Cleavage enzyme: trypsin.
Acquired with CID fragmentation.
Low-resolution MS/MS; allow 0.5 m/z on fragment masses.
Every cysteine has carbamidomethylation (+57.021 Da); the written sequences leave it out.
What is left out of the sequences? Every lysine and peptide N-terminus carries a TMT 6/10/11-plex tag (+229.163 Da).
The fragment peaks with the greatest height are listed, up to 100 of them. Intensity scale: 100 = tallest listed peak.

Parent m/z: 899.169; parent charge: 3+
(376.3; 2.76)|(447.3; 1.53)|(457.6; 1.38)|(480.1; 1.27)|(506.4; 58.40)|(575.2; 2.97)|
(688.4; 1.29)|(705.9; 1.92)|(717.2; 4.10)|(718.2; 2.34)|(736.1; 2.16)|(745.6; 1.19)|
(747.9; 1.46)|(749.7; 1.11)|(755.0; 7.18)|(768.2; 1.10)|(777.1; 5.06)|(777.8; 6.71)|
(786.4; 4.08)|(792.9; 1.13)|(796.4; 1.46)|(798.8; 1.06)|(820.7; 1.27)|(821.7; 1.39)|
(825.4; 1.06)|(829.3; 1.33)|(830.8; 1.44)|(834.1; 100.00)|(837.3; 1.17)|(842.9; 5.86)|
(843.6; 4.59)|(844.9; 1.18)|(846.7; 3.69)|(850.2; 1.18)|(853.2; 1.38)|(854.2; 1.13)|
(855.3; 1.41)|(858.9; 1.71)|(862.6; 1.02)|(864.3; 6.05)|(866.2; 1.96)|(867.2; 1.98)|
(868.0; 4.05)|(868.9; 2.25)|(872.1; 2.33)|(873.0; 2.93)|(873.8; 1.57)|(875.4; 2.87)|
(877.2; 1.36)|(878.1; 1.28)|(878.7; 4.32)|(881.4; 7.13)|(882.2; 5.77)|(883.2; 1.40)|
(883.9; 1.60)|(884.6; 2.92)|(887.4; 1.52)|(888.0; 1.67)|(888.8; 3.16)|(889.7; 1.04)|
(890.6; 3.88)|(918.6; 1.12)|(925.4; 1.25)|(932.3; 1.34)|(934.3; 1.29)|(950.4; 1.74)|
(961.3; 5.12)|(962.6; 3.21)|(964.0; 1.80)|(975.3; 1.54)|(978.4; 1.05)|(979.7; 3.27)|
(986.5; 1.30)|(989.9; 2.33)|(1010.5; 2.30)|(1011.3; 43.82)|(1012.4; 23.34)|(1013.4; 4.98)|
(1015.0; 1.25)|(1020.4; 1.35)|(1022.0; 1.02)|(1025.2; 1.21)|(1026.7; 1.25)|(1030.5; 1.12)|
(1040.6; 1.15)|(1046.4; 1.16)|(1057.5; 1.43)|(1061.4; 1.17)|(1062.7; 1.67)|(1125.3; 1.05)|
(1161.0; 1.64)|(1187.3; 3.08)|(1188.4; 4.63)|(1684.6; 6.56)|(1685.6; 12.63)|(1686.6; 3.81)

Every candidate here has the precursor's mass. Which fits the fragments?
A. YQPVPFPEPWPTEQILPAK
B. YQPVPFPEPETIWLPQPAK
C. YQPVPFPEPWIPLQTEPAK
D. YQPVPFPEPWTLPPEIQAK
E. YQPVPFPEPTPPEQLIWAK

D - YQPVPFPEPWTLPPEIQAK.

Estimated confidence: 99%
Peak labels: 506.4 -> y7²⁺; 575.2 -> y3; 717.2 -> b4; 718.2 -> b4+i; 755.0 -> y11²⁺; 834.1 -> b12-H2O²⁺; 842.9 -> b12²⁺; 868.0 -> y13²⁺; 961.3 -> b6; 989.9 -> y15²⁺; 1011.3 -> y7; 1012.4 -> y7+i; 1187.3 -> b8; 1684.6 -> b12